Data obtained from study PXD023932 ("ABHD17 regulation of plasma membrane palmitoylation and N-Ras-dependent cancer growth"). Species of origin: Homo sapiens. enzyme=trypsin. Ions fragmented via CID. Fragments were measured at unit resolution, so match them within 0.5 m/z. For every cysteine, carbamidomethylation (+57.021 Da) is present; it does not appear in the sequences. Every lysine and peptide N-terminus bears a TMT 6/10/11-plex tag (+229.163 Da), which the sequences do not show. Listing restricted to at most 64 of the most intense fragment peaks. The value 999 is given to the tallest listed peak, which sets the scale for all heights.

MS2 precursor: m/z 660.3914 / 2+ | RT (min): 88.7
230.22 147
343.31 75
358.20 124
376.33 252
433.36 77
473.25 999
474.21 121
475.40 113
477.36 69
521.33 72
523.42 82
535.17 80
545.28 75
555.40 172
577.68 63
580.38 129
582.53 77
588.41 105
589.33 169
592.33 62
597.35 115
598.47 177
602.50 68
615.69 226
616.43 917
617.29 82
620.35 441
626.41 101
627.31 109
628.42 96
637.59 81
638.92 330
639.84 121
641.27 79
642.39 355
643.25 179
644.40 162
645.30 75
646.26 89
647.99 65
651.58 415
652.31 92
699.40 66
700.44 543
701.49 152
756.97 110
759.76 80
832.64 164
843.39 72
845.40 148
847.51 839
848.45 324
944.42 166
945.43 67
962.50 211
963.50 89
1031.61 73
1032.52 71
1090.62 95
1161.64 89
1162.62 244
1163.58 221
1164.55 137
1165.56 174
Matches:
  QDFPQVK - secure
Mods: only the fixed ones
Formula: C55[13C]8H100N12[15N]2O16
Theoretical neutral mass: 1318.7651 Da
Error: +2.4 ppm
Bonds covered: 5 of 6
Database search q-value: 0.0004
Protein's organism: Homo sapiens
Order taken from the database: P4-Q5
Assigned peaks:
mz,ion
358.20,b1
376.33,y1
473.25,b2
474.21,b2 13C
592.33,a3
620.35,b3
651.58,precursor-18(2+)
699.40,b4-18
700.44,y4
701.49,y4 13C
845.40,b5
847.51,y5
848.45,y5 13C
944.42,b6
962.50,y6
963.50,y6 13C